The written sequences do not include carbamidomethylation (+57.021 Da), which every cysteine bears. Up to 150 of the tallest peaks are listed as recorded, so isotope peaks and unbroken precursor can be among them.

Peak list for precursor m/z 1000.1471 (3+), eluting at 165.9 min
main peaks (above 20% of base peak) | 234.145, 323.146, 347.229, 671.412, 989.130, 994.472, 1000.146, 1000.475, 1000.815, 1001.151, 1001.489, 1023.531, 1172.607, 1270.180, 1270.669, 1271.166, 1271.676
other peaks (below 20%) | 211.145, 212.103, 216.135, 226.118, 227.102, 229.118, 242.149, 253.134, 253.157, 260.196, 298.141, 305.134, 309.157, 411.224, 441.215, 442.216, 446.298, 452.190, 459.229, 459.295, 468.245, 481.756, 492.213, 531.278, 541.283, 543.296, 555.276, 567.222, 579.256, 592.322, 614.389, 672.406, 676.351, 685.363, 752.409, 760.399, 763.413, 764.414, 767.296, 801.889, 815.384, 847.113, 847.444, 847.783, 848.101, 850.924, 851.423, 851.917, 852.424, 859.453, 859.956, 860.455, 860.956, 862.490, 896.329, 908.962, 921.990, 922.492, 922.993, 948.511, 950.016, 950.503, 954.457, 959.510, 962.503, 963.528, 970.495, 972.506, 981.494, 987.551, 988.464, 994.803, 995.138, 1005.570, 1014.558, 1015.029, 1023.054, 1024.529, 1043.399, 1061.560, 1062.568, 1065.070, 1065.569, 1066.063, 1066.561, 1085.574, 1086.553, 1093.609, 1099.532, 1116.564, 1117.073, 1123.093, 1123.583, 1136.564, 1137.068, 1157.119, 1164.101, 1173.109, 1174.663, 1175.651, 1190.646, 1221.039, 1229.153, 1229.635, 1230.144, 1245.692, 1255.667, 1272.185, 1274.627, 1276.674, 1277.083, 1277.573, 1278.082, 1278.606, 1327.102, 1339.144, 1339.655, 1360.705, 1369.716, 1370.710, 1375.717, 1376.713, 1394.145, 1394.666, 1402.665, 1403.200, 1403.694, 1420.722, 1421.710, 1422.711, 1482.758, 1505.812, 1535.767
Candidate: GHQEDAEEFLSCLLNGIHEEMIVLSK
Confidence: very high
Lower-ranked matches: nothing close
Mods: only the fixed ones | Bond coverage: 15 of 25 | Source protein: Ubiquitin carboxyl-terminal hydrolase (NEMVEDRAFT_v1g207805, A7S704) | Observed mass: 2997.419 Da
Fragment matches:
234.145,y2 +SK
347.229,y3 +L
446.298,y4 +V
948.511,y8
1085.574,y9 +H
543.296,y9++
1255.667,y11 +GI
1369.716,y12 +N
685.363,y12++
921.990,y16++
1116.564,y19++ +EFL
1402.665,y24++
323.146,b3 +GHQ
452.190,b4 +E
567.222,b5 +D
767.296,b7 +AE
896.329,b8 +E
1043.399,b9 +F
1277.083,b22++
216.135,y2-H2O
672.406,y6-H2O
676.351,y12-H2O++
1394.145,y24-NH3++
305.134,b3-H2O
994.472,precursor-NH3+++
1000.146,precursor+++
922.492,y16++ 13C
922.993,y16++ 13C2
994.803,precursor-NH3+++ 13C
995.138,precursor-NH3+++ 13C2
1000.475,precursor+++ 13C
1000.815,precursor+++ 13C2
1001.151,precursor+++ 13C3
1117.073,y19++ 13C
1370.710,y12 13C

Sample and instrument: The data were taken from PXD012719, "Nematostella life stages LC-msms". The sample under study is from Nematostella vectensis. The protein sample was treated with trypsin for digestion. Instrument: Q Exactive (fragmentation by HCD).